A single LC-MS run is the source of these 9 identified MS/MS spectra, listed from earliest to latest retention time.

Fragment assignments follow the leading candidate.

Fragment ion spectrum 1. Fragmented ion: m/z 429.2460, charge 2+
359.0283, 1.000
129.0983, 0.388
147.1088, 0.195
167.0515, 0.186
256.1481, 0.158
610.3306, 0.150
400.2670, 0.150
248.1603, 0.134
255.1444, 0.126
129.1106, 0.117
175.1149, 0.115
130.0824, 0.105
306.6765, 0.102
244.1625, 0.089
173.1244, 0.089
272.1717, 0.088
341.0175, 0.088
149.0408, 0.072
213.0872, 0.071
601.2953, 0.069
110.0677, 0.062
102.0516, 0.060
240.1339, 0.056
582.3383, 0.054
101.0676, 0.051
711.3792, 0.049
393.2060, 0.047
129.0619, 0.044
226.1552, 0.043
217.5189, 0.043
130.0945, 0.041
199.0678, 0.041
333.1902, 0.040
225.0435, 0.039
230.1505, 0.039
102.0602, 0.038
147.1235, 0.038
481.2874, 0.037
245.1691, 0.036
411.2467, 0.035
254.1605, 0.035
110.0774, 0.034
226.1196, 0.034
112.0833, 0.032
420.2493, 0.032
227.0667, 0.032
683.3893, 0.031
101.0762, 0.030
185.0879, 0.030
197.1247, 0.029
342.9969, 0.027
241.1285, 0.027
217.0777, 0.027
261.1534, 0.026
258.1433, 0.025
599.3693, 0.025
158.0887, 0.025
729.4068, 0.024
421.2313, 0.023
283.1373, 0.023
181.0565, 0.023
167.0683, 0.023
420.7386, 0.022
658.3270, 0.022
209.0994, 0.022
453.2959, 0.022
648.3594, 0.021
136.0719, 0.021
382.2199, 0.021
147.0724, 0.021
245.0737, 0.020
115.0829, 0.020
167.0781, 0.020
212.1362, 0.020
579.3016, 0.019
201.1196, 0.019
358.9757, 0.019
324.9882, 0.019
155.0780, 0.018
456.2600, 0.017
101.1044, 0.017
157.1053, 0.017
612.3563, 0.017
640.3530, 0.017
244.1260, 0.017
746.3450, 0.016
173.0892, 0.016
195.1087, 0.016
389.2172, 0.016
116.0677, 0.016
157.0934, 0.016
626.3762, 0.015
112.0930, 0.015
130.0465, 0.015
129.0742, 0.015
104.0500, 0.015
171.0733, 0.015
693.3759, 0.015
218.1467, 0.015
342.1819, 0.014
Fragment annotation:
610.3306 b5
248.1603 y2
582.3383 a5
711.3792 b6
230.1505 y2-H2O
481.2874 b4
254.1605 b2
453.2959 a4
382.2199 b3
Top hit: RPQVETK
Confidence: strong, 90%

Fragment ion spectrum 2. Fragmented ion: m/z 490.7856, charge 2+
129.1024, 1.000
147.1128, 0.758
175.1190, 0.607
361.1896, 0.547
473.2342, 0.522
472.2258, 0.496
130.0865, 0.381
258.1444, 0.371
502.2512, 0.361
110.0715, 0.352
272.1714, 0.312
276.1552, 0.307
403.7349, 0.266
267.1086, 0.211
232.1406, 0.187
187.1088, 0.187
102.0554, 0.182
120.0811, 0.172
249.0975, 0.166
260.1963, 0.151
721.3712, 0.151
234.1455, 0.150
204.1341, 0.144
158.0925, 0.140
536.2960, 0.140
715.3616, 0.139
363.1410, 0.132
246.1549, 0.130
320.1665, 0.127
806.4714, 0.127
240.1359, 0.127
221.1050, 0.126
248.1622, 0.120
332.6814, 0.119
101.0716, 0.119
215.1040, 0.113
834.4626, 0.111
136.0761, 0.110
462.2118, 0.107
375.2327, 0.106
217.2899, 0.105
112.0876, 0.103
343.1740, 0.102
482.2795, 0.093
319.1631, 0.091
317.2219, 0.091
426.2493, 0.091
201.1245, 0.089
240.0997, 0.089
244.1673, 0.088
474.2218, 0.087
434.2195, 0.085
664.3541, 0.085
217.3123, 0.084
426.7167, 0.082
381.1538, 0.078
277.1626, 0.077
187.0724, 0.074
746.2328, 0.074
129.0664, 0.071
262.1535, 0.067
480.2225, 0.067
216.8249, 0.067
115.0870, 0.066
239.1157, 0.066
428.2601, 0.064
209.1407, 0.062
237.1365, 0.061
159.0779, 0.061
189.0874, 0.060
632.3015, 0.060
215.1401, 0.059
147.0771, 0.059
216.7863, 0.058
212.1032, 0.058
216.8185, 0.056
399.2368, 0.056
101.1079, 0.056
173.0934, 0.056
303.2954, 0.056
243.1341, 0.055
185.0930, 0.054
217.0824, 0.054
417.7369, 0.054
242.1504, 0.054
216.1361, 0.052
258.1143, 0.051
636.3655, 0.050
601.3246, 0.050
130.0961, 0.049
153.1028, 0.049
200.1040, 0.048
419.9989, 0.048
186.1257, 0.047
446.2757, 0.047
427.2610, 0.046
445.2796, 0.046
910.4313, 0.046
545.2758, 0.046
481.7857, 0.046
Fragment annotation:
129.1024 y1-H2O
147.1128 y1
361.1896 b6(2+)
130.0865 y1-NH3
110.0715 H immonium
403.7349 y7-H2O(2+)
102.0554 E immonium
260.1963 y2
721.3712 b6
536.2960 b4
806.4714 a7
332.6814 b5(2+)
101.0716 Q immonium
834.4626 b7
112.0876 R-NH3 immonium
482.2795 precursor-NH3(2+)
317.2219 y3
664.3541 b5
399.2368 b3
101.1079 K immonium
417.7369 b7(2+)
445.2796 y4
481.7857 precursor-H2O(2+)
Top hit: RLEHQGIK
Confidence: very strong, 99%

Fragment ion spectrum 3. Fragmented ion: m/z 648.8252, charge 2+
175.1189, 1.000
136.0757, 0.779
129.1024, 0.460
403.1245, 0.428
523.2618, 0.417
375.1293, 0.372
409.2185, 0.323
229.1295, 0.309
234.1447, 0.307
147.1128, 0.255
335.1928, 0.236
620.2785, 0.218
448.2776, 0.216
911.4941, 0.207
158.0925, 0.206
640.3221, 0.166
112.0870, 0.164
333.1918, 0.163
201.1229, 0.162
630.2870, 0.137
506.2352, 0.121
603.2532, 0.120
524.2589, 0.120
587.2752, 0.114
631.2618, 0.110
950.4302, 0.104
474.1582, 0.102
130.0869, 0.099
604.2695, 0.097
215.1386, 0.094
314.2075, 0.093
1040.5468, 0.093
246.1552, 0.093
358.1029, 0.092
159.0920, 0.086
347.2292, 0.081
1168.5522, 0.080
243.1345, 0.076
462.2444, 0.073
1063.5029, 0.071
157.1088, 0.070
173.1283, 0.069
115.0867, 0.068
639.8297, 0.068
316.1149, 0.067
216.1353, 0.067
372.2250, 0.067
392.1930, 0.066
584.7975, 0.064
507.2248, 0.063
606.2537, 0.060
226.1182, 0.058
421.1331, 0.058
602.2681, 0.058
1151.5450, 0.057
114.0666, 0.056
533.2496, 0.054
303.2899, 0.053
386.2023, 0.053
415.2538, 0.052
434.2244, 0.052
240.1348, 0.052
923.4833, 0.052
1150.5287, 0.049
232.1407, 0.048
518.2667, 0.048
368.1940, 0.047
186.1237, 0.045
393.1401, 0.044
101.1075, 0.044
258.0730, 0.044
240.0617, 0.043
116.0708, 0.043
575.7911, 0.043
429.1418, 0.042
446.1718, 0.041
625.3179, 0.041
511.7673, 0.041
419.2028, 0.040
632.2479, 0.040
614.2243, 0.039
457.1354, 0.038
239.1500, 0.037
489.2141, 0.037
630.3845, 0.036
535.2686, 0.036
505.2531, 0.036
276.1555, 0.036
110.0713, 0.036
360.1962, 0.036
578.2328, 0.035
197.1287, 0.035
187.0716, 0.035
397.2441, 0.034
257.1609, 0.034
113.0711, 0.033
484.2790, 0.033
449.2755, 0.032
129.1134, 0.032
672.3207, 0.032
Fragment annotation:
136.0757 Y immonium
129.1024 y1-H2O
234.1447 y2
147.1128 y1
950.4302 b8
130.0869 y1-NH3
347.2292 y3
1168.5522 y10
1063.5029 b9
216.1353 y2-H2O
1150.5287 b10
186.1237 b2
101.1075 a1
625.3179 y5
Top hit: KGNKEDYDLSK
Confidence: very strong, 99%

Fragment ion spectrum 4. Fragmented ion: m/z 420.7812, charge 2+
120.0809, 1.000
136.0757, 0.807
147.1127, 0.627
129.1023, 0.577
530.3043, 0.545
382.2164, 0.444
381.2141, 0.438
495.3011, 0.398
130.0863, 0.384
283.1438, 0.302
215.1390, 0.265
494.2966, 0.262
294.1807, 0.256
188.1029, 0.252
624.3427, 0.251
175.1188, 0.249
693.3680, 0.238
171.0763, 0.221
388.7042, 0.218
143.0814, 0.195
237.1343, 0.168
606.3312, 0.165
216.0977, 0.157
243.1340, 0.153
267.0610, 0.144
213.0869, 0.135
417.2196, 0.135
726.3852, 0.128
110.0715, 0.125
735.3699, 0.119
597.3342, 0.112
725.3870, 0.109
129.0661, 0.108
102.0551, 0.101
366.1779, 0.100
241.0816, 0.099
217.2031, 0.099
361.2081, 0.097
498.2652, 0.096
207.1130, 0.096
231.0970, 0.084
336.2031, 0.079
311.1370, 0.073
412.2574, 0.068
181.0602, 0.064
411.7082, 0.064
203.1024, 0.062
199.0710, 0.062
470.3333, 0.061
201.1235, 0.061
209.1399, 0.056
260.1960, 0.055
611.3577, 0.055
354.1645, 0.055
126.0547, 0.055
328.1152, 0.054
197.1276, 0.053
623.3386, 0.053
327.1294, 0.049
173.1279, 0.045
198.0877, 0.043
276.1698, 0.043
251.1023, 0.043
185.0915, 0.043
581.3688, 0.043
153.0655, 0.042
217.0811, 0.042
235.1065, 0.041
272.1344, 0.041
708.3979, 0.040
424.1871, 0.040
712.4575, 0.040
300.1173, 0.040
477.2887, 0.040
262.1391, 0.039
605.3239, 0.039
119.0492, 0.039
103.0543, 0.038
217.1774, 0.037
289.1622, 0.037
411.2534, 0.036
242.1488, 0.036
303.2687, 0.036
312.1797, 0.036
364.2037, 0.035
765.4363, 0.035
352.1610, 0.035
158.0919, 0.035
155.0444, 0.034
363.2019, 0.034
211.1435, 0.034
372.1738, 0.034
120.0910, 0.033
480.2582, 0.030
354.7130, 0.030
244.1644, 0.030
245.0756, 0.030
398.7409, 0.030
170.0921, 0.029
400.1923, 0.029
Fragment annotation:
147.1127 y1
129.1023 y1-H2O
130.0863 y1-NH3
102.0551 E immonium
470.3333 y4
260.1960 y2
581.3688 b5
712.4575 y6
Top hit: KLEPILK
Confidence: strong, 90%

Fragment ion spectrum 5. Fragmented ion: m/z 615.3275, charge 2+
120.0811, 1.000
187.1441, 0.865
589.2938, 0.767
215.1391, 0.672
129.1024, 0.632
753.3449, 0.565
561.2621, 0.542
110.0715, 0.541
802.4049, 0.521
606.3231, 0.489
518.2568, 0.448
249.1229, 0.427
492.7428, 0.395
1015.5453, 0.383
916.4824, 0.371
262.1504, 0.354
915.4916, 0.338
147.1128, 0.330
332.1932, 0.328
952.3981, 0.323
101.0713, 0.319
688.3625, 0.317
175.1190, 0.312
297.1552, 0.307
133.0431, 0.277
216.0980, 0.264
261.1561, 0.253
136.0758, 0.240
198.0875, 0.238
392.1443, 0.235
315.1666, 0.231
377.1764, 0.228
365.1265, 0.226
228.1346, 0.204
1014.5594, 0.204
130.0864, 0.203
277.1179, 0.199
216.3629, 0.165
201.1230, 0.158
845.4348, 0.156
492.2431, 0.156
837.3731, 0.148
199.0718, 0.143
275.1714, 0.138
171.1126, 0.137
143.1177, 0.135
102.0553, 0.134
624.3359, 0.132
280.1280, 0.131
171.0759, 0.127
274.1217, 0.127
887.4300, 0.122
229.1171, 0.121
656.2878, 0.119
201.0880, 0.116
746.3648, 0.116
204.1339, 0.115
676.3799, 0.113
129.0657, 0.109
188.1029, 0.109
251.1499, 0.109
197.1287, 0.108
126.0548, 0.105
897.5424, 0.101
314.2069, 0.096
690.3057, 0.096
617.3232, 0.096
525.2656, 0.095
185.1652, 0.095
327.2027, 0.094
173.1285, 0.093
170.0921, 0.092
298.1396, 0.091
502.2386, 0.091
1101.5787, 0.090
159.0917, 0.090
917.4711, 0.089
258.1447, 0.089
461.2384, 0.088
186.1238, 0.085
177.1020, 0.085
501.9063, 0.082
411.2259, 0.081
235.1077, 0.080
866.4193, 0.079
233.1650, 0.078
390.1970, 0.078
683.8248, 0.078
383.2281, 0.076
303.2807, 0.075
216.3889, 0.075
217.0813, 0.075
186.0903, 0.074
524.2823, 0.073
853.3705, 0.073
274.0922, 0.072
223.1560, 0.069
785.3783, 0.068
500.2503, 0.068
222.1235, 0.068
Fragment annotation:
589.2938 y7
129.1024 y1-H2O
802.4049 y9
606.3231 precursor-H2O(2+)
518.2568 y6
915.4916 y10
147.1128 y1
332.1932 y4
101.0713 a1
688.3625 y8
297.1552 b3-H2O
216.0980 b2
261.1561 y3
198.0875 b2-H2O
315.1666 b3
228.1346 VAG internal
1014.5594 y11
130.0864 y1-NH3
199.0718 b2-NH3
102.0553 E immonium
624.3359 b6-NH3
204.1339 y2
188.1029 a2
525.2656 b5-NH3
327.2027 VLN internal
298.1396 b3-NH3
461.2384 y5
186.1238 y2-H2O
411.2259 b4-NH3
524.2823 b5-H2O
785.3783 y9-NH3
500.2503 y6-H2O
Top hit: QSVLNVAGEAGGK
Confidence: very strong, 99%

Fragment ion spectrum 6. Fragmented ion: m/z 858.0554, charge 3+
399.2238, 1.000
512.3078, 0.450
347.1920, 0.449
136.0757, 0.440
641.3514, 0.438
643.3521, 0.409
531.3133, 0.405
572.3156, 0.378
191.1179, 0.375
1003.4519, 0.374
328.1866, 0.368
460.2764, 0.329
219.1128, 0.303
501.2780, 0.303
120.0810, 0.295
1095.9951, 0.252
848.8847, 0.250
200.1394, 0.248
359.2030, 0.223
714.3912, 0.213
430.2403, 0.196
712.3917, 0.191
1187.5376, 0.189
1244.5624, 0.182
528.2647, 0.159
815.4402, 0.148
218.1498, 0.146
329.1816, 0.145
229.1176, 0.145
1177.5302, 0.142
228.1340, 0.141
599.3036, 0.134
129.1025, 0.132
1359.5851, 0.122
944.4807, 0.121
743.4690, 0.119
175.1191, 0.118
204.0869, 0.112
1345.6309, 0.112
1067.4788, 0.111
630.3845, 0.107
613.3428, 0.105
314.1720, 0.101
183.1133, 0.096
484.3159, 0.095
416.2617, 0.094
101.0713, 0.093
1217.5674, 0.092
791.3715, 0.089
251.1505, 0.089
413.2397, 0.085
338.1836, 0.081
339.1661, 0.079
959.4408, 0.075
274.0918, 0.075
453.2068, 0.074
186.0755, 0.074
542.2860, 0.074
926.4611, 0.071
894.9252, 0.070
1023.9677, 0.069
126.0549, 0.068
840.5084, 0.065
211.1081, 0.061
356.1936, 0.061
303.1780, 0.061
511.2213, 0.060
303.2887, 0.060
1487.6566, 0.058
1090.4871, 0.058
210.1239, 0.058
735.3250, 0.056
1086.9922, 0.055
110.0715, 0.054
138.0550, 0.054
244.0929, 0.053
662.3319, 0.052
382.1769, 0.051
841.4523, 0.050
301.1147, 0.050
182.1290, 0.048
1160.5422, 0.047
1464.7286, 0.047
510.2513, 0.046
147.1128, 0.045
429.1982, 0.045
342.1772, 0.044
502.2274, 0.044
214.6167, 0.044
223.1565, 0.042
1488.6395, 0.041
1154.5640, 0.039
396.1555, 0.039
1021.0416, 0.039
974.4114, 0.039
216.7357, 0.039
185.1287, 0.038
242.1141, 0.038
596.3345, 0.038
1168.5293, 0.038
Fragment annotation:
399.2238 y9-H2O(2+)
136.0757 Y immonium
643.3521 y7
572.3156 y6
191.1179 a2
219.1128 b2
501.2780 y5
120.0810 F immonium
1095.9951 y23(2+)
200.1394 AK internal
359.2030 y3
714.3912 y8
430.2403 y4
528.2647 y11-H2O(2+)
815.4402 y9
329.1816 EAK internal
1177.5302 y24(2+)
944.4807 y10
175.1191 y1
1345.6309 y15
1067.4788 y22(2+)
1217.5674 y13
959.4408 y20(2+)
926.4611 y10-H2O
894.9252 y19(2+)
1023.9677 y21(2+)
1086.9922 y23-H2O(2+)
382.1769 b3
1160.5422 y12
342.1772 y3-NH3
1168.5293 y24-H2O(2+)
Top hit: AFYGSEEDEAKGAGSEETAAAAAPSR
Confidence: very strong, 99%

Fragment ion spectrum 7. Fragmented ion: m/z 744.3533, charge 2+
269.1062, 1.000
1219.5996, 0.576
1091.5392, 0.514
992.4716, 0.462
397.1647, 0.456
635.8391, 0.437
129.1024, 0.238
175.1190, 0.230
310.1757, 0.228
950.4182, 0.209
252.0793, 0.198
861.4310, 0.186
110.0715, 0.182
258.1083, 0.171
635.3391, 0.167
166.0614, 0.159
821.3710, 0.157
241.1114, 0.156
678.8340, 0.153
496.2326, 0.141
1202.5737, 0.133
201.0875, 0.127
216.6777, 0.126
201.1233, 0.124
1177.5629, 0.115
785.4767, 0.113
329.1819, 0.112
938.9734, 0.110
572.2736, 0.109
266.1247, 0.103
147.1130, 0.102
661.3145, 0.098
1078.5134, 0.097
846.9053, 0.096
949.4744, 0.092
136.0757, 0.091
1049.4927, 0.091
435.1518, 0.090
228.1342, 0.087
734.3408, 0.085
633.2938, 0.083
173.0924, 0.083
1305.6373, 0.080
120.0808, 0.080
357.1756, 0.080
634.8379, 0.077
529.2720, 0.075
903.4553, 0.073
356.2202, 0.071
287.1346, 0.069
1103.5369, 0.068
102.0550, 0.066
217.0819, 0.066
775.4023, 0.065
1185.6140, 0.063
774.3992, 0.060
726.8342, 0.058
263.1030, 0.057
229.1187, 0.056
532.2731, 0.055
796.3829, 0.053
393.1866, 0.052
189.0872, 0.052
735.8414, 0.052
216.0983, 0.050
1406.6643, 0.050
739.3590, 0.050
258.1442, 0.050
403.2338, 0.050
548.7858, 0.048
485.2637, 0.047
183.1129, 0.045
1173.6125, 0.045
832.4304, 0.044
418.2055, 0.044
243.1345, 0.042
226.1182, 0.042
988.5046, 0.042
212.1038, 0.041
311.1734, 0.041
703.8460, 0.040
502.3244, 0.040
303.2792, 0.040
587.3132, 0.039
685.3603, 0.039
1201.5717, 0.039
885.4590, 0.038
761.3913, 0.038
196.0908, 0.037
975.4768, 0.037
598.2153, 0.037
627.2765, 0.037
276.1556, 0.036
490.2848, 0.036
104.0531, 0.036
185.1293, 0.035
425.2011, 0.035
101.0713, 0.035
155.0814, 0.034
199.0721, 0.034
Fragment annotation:
269.1062 b2
1219.5996 y10
1091.5392 y9
992.4716 y8
397.1647 b3
175.1190 y1
861.4310 y7
110.0715 H immonium
241.1114 a2
678.8340 y11(2+)
496.2326 b4
1202.5737 y10-NH3
201.1233 SI internal
266.1247 HQ internal
661.3145 y5
228.1342 QV internal
287.1346 y2-NH3
102.0550 E immonium
774.3992 y6
229.1187 EV internal
532.2731 y4
735.8414 precursor-NH3(2+)
403.2338 y3
183.1129 SI-H2O internal
243.1345 IE internal
627.2765 b5
104.0531 M immonium
101.0713 Q immonium
Top hit: MHQVMSIEEVER
Confidence: very strong, 99%

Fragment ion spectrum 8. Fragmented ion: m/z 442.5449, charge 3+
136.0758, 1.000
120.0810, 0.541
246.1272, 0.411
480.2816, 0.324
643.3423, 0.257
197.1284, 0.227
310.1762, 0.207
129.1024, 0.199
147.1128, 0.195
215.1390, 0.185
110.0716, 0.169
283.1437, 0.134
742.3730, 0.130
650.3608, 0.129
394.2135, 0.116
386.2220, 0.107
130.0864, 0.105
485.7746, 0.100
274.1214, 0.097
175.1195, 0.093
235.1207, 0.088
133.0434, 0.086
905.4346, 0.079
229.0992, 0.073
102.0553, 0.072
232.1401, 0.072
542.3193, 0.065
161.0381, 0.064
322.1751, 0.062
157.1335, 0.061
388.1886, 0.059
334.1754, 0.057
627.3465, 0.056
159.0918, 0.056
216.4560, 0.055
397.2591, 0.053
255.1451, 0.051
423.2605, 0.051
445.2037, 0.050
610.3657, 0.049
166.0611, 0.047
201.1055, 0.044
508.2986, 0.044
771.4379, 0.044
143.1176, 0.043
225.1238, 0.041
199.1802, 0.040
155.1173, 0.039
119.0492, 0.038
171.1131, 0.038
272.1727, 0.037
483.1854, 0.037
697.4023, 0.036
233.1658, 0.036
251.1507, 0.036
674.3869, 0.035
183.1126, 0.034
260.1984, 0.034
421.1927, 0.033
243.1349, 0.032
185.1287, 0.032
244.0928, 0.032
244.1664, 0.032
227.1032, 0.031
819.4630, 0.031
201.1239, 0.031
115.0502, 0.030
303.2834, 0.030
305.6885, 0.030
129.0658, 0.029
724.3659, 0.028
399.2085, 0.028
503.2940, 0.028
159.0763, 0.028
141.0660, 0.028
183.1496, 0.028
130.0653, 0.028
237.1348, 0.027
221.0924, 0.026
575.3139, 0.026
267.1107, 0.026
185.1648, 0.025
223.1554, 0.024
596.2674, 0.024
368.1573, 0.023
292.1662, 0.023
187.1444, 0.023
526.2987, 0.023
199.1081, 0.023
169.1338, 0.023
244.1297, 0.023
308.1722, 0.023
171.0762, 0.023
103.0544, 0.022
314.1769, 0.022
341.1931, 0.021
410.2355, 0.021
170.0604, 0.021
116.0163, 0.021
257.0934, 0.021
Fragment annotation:
136.0758 Y immonium
120.0810 F immonium
246.1272 a2
129.1024 y1-H2O
147.1128 y1
110.0716 H immonium
742.3730 y6
130.0864 y1-NH3
274.1214 b2
133.0434 a1
905.4346 y7
102.0553 E immonium
627.3465 y5
397.2591 y3
483.1854 DTEH internal
260.1984 y2
421.1927 b3
724.3659 y6-H2O
368.1573 TEH internal
526.2987 y4
314.1769 y5(2+)
Top hit: C(+57.02)IFYDTEHLK
Confidence: very strong, 99%

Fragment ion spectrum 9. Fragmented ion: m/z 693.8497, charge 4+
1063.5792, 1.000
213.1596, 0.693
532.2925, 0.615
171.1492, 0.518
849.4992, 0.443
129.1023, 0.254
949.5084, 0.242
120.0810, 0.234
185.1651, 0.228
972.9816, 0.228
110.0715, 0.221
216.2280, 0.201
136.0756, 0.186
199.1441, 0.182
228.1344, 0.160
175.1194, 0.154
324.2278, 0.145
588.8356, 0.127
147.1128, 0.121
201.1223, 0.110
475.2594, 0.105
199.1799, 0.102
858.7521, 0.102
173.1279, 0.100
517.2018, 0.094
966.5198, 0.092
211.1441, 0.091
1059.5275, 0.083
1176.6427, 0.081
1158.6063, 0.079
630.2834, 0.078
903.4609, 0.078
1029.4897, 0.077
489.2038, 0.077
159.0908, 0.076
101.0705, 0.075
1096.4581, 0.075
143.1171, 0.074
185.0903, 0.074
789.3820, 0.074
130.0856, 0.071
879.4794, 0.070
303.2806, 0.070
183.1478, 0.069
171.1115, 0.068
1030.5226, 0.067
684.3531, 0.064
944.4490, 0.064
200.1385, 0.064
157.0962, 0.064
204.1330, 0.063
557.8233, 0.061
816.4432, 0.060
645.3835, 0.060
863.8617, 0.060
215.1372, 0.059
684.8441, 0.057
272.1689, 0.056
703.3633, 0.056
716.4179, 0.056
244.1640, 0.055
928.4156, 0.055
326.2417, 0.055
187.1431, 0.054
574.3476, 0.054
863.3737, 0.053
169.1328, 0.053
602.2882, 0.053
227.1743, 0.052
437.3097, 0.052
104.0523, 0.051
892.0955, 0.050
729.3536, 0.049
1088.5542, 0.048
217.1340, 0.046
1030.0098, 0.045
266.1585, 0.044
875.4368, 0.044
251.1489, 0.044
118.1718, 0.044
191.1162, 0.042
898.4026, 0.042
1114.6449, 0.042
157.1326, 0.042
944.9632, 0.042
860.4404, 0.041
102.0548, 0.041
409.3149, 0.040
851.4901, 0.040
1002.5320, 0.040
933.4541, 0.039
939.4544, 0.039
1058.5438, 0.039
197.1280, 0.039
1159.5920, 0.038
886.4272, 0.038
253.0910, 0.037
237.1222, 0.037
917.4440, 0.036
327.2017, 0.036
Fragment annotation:
171.1492 a2
849.4992 y7
120.0810 F immonium
972.9816 y17(2+)
110.0715 H immonium
136.0756 Y immonium
199.1441 b2
175.1194 y1
858.7521 y22(3+)
517.2018 TYDH internal
789.3820 y13(2+)
557.8233 y9(2+)
104.0523 M immonium
898.4026 b16(2+)
1114.6449 y9
Top hit: VVTYDHIGPNVC(+57.02)MGDHKPVFLAFR
Confidence: strong, 90%

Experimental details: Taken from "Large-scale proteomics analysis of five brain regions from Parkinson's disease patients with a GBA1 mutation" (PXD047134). Derived from Homo sapiens. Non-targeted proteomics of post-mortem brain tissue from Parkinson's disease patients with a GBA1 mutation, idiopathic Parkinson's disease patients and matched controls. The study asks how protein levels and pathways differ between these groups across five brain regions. Enzyme: trypsin. The measurements used Q Exactive HF as the mass spectrometer and HCD for fragmentation.